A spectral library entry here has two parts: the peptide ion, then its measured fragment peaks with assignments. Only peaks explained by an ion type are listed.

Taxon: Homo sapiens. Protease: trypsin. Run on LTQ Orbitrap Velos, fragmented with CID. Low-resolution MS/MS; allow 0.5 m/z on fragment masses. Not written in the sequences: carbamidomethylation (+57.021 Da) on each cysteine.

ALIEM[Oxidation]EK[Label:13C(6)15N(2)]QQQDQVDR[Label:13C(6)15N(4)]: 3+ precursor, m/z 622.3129
527.2	19	y4+
642.3	29	y5+
646.5	15	y10++
720.0	87	y11++
770.4	14	y6+
783.6	17	b13++
784.5	100	y12++
840.7	74	y13++ or b14++
Certainty: high

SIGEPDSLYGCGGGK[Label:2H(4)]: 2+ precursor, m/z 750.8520
387.2	9	b4+
539.2	18	y6+
540.1	4	y6+ isotope
557.7	74	y11++
599.2	3	b6+
650.5	15	y13++
668.3	3	b7-H2O+
702.3	31	y7+
703.3	11	y7+ isotope
815.3	11	y8+
816.2	5	y8+ isotope
902.3	12	y9+
903.3	5	y9+ isotope
1017.3	7	y10+
1018.3	4	y10+ isotope
1114.4	100	y11+
1115.4	57	y11+ isotope
1300.4	16	y13+
1301.5	11	y13+ isotope
Certainty: high

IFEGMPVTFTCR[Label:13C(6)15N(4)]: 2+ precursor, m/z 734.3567
428.3	3	y3-H2O+
446.2	4	y3+
550.3	5	a5+
560.2	3	b5-H2O+
578.2	8	b5+
593.3	5	y4+
694.3	11	y5+
695.2	4	y5+ isotope
890.4	100	y7+
891.4	29	y7+ isotope
994.6	3	a9+
1022.5	3	b9+
1078.5	9	y9+
1079.5	5	y9+ isotope
1207.5	9	y10+
1208.5	4	y10+ isotope
Certainty: high

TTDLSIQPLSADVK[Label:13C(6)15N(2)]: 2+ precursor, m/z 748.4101
318.1	13	b3+
369.3	14	y3+ or y7++
527.2	24	y5+
613.3	27	b6-H2O+
631.4	15	b6+
847.5	22	y8-H2O+
848.4	67	y8-NH3+
849.5	40	y8-NH3+ isotope
865.5	100	y8+
866.5	53	y8+ isotope
978.5	60	y9+
979.5	37	y9+ isotope
1065.5	70	y10+
1066.5	42	y10+ isotope
1178.6	21	y11+
1293.6	19	y12+
1294.6	18	y12+ isotope
Certainty: high

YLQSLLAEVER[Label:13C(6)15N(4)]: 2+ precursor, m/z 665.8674
249.2	9	a2+
413.3	9	y3+
527.8	12	y9++
542.2	34	y4+
543.3	6	y4+ isotope
577.3	8	a5+
587.3	10	b5-H2O+
605.4	13	b5+
613.3	75	y5+
614.3	15	y5+ isotope
700.4	7	b6-H2O+
718.3	8	b6+
726.4	100	y6+
727.4	27	y6+ isotope
839.5	20	y7+
840.5	8	y7+ isotope
926.5	34	y8+
927.5	9	y8+ isotope
1054.5	21	y9+
1055.6	10	y9+ isotope
Certainty: high